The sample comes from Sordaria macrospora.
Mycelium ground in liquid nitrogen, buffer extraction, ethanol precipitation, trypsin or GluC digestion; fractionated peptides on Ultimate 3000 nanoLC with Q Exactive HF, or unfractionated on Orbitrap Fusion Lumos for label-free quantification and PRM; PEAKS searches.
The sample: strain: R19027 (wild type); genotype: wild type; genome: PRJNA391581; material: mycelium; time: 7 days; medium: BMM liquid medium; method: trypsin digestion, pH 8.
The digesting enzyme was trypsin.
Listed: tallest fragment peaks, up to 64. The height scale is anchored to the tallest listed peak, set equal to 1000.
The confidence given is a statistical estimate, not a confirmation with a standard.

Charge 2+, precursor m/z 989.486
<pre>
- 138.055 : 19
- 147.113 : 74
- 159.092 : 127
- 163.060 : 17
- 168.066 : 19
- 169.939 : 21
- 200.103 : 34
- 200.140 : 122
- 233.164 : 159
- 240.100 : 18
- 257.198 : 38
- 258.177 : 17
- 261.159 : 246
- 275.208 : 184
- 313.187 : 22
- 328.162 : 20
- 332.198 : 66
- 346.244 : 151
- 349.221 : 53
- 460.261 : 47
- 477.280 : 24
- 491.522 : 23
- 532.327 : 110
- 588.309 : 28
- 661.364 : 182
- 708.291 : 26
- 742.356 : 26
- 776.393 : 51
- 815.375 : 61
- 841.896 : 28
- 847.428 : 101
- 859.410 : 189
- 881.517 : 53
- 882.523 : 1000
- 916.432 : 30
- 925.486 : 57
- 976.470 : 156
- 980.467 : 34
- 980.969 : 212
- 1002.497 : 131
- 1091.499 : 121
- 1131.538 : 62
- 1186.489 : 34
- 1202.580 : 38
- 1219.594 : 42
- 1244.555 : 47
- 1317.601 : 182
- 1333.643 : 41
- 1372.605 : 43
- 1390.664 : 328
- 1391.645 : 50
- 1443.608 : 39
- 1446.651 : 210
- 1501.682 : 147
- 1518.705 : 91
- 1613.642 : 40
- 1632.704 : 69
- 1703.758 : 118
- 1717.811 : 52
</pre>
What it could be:
* FLAQQGNKDEADEWAKK [99%]
Molecular formula: C87H132N24O29
Protein: Trehalase (SMACR_00220, A0A8S9A3Y8)
Position in protein: 389-405
Measured neutral mass: 1976.957 Da
Residues the ladder does not order: F1-L2
Interpreted peaks: {"y1": 147.113, "y2": 275.208, "y3": 346.244, "y4": 532.327, "y5": 661.364, "y6": 776.393, "y7": 847.428, "y8": 976.470, "y9": 1091.499, "y10": 1219.594, "y11": 1333.643, "y12": 1390.664, "y13": 1518.705, "y15": 1717.811, "y15²⁺": 859.410, "b2": 261.159, "b3": 332.198, "b5": 588.309, "b9": 1002.497, "b10": 1131.538, "b11": 1202.580, "b12": 1317.601, "b13": 1446.651, "b15": 1703.758, "b16²⁺": 916.432, "y2-H2O": 257.198, "y2-NH3": 258.177, "y13-NH3": 1501.682, "y14-NH3²⁺": 815.375, "b7-NH3": 742.356, "a2": 233.164, "parent-NH3²⁺": 980.969, "int. AQ": 200.103, "int. AK": 200.140, "int. LAQ": 313.187, "int. AQQ": 328.162, "immonium W": 159.092}